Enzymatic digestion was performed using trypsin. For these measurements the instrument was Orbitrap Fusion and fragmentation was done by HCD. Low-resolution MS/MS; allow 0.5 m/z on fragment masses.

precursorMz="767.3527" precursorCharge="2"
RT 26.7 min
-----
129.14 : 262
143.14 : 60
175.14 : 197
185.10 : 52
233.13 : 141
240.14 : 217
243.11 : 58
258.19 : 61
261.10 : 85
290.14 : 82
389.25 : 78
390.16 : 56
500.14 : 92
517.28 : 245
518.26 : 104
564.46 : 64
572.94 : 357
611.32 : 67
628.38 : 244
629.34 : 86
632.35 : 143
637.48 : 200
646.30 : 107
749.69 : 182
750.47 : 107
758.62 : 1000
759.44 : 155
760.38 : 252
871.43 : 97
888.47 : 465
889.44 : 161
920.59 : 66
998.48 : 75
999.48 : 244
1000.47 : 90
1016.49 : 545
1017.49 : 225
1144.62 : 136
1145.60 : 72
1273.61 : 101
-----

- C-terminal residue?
  R, arginine.

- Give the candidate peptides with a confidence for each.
  EMEKQQQDQVDR
Estimated confidence: 0.99

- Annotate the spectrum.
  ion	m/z
y1	175.14
a2	233.13
b2-H2O	243.11
b2	261.10
y2	290.14
y3	389.25
b3	390.16
y4	517.28
b4	518.26
y9++	572.94
b5-H2O or y10-H2O++	628.38
y5	632.35
y10++	637.48
b5	646.30
precursor-H2O++	758.62
y6	760.38
y7-NH3	871.43
y7	888.47
y7 isotope	889.44
y8-H2O	998.48
b8-H2O or y8-NH3	999.48
y8	1016.49
b8	1017.49
y9	1144.62
y10	1273.61

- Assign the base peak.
  Peak m/z 758.62 -> precursor-H2O++: the whole peptide after loss of water.

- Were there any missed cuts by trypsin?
  The number of missed sites is 1: after K4.